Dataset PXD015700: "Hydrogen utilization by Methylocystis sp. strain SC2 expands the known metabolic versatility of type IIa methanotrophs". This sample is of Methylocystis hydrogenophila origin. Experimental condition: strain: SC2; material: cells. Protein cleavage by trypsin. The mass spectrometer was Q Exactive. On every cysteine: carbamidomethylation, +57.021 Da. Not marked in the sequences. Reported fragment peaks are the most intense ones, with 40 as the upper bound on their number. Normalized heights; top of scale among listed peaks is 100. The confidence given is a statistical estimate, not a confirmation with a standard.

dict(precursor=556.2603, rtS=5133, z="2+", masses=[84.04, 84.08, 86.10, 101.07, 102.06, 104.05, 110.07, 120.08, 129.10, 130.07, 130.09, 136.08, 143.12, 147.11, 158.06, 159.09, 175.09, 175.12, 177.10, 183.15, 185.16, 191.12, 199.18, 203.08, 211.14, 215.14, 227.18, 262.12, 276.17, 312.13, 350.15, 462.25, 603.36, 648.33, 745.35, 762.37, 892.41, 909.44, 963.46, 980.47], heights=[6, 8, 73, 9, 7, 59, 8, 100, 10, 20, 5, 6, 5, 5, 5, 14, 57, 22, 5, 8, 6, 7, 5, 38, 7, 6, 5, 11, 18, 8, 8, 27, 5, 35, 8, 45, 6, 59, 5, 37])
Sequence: MAFNWWTR - 99%
Calculated monoisotopic mass: 1110.5069 Da; Intensity explained: 70%; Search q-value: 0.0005; Residues whose order the peaks leave open: none
Peak labels: 175.12 (y1) | 276.17 (y2) | 462.25 (y3) | 648.33 (y4) | 762.37 (y5) | 909.44 (y6) | 980.47 (y7) | 203.08 (b2) | 350.15 (b3) | 745.35 (y5-NH3) | 892.41 (y6-NH3) | 175.09 (a2) | 262.12 (int(FN)) | 104.05 (imm M) | 120.08 (imm F) | 159.09 (imm W)